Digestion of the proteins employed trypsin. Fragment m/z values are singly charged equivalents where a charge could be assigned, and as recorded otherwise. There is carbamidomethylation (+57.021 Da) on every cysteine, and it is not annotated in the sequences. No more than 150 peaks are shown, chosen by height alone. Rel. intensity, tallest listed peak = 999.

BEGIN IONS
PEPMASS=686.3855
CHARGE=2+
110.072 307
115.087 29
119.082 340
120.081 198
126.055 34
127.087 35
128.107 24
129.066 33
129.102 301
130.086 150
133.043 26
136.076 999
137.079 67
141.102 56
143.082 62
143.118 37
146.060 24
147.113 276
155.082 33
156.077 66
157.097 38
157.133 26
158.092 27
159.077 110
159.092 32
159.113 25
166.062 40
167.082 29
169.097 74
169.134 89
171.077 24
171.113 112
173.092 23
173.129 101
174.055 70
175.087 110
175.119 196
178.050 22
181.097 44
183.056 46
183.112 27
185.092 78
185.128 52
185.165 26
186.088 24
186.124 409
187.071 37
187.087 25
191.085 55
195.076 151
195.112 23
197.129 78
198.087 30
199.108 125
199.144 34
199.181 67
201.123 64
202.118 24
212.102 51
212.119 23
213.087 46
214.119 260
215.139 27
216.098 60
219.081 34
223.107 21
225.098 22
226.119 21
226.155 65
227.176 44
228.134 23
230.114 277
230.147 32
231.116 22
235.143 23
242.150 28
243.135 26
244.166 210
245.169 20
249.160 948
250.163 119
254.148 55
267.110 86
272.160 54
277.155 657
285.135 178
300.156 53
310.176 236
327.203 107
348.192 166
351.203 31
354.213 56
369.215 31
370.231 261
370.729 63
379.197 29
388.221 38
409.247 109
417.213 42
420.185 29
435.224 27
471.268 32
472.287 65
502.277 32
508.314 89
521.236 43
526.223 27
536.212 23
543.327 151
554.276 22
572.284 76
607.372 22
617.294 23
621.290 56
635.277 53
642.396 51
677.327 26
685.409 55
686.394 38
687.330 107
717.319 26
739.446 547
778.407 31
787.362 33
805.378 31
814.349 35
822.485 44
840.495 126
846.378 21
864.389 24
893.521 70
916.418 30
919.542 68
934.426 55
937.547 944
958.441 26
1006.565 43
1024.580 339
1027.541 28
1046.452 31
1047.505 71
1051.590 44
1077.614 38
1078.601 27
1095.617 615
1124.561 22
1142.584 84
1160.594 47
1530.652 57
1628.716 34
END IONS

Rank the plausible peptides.
YLASPTPVATPVR, confident

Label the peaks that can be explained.
immonium Y at 136.076 | immonium Y iso1 at 137.079 | internal-VA-CO at 143.118 | internal-AT-H2O at 155.082 | internal-SP-CO at 157.097 | internal-LA-CO at 157.133 | y1-NH3+ at 158.092 | internal-AS at 159.077 | internal-SP-H2O at 167.082 | internal-PV-CO at 169.134 | internal-VA at 171.113 | internal-AT at 173.092 | y1+ at 175.119 | internal-PT-H2O at 181.097 | internal-SP at 185.092 | internal-LA at 185.128 | internal-PV at 197.129 | internal-PT at 199.108 | a2+ at 249.160 | a2+ iso1 at 250.163 | internal-LAS-H2O at 254.148 | internal-LAS at 272.160 | b2+ at 277.155 | b3+ at 348.192 | y3-NH3+ at 354.213 | internal-LASP at 369.215 | y7++ at 370.231 | y7++ iso1 at 370.729 | b4-H2O+ at 417.213 | b4+ at 435.224 | y4+ at 472.287 | y5+ at 543.327 | y6+ at 642.396 | y7+ at 739.446 | y8-H2O+ at 822.485 | y8+ at 840.495 | y9-H2O+ at 919.542 | y9+ at 937.547 | y10-H2O+ at 1006.565 | y10+ at 1024.580 | y11-H2O+ at 1077.614 | y11+ at 1095.617

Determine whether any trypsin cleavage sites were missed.
There are none.

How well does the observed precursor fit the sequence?
Using the theoretical m/z of 686.3852, one obtains an error of +0.5 ppm.